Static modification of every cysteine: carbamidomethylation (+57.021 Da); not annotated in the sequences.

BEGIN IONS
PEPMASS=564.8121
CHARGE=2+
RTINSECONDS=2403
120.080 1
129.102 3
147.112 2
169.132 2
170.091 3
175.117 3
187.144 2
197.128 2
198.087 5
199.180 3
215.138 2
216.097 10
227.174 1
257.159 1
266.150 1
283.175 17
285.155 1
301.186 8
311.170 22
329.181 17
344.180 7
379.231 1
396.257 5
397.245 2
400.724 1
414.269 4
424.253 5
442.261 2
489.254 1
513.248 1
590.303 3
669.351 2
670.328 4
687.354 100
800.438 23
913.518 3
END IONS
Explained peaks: y5 (687.354); y6 (800.438); b4-H2O (311.170); b4 (329.181); b3 (216.097); a4 (301.186); y5++ (344.180); b3-H2O (198.087); b5-H2O (424.253); a5 (414.269); y5-NH3 (670.328); y1 (175.117); II-CO internal (199.180); y7 (913.518); y4 (590.303); TI-CO internal (187.144); TI internal (215.138); b5 (442.261); TI-H2O internal (197.128); y6++ (400.724); y3 (489.254); II internal (227.174)
Candidate peptides:
1. GGTIIPTWQR (prob. 99%)
Calculated mass: 1127.6087 Da; Precursor error: +0.8 ppm; Backbone bonds with an ion: 6 of 9; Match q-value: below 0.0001; Protein's organism: Caenorhabditis elegans

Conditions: The analysed material came from Caenorhabditis elegans. Experimental condition: material: embryos; treatment: heat stress (26 °C); extract: GFP-Trap immunoprecipitation. The protease used was trypsin. Spectra from Orbitrap Exploris 480, fragmentation method HCD.